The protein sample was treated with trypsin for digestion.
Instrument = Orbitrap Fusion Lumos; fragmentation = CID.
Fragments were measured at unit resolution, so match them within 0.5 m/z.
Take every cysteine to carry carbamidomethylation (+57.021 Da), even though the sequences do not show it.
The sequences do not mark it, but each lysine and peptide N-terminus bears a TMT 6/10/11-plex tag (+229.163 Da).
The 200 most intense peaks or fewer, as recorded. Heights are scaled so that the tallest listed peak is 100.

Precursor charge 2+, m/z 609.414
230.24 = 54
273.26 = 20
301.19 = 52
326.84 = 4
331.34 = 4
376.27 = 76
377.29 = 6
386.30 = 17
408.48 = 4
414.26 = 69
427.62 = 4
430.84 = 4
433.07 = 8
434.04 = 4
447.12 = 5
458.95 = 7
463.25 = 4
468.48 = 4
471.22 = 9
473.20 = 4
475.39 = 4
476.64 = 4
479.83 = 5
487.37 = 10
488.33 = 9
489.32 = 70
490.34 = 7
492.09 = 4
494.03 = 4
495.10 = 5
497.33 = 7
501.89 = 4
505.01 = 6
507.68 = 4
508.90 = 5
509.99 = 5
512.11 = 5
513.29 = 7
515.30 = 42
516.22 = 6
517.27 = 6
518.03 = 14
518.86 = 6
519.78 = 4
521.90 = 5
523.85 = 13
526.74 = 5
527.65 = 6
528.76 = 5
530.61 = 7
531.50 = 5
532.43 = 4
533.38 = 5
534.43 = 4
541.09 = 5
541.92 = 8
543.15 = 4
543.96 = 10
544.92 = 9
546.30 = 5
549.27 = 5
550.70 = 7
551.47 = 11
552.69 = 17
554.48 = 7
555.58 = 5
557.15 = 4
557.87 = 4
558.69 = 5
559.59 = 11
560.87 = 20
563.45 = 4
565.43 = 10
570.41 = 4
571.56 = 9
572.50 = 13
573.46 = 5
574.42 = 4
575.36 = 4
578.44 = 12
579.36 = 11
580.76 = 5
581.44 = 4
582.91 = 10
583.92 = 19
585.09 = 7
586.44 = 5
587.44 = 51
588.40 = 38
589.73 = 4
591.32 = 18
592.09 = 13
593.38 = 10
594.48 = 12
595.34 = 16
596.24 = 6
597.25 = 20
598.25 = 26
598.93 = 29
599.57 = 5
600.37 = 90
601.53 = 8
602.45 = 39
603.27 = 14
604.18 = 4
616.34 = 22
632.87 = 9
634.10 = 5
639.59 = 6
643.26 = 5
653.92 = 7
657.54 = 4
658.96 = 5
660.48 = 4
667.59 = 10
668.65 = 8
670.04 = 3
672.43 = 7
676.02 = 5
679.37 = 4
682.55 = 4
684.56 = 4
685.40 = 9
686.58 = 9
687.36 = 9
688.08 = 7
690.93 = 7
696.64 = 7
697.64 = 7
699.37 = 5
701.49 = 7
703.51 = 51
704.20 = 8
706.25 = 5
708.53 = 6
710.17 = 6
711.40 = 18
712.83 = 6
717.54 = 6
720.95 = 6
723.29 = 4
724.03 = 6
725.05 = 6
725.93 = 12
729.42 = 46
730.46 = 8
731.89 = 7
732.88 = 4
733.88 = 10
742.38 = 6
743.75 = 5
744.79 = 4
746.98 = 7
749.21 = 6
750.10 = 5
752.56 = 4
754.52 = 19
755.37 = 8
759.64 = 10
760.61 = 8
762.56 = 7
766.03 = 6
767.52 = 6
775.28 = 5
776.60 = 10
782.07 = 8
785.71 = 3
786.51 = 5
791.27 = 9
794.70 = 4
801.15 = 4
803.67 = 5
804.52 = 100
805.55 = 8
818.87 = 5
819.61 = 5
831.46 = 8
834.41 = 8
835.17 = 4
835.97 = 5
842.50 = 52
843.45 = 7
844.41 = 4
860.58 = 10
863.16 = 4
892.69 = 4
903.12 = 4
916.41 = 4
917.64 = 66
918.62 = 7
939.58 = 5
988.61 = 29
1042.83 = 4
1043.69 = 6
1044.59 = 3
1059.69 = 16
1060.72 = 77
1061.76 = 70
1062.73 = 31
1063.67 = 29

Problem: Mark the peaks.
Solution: 273.26 a1, 301.19 b1, 376.27 y1, 377.29 y1 isotope, 386.30 a2, 414.26 b2, 487.37 a3, 489.32 y2, 490.34 y2 isotope, 497.33 b3-H2O, 515.30 b3, 516.22 b3 isotope, 598.25 b4-H2O, 600.37 parent-H2O++, 602.45 y3, 603.27 y3 isotope, 616.34 b4, 703.51 y4, 711.40 b5-H2O, 729.42 b5, 730.46 b5 isotope, 786.51 y5-H2O, 804.52 y5, 805.55 y5 isotope, 842.50 b6, 843.45 b6 isotope, 917.64 y6, 918.62 y6 isotope

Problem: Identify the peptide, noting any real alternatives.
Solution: AITTLLK
Est. probability: 99%

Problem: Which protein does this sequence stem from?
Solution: Coatomer subunit gamma-1 (Copg1, Q4AEF8), residues 344 to 350; the same sequence is also encoded elsewhere (other genes: 1).

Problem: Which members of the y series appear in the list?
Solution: y1, y2, y3, y4, y5 and y6.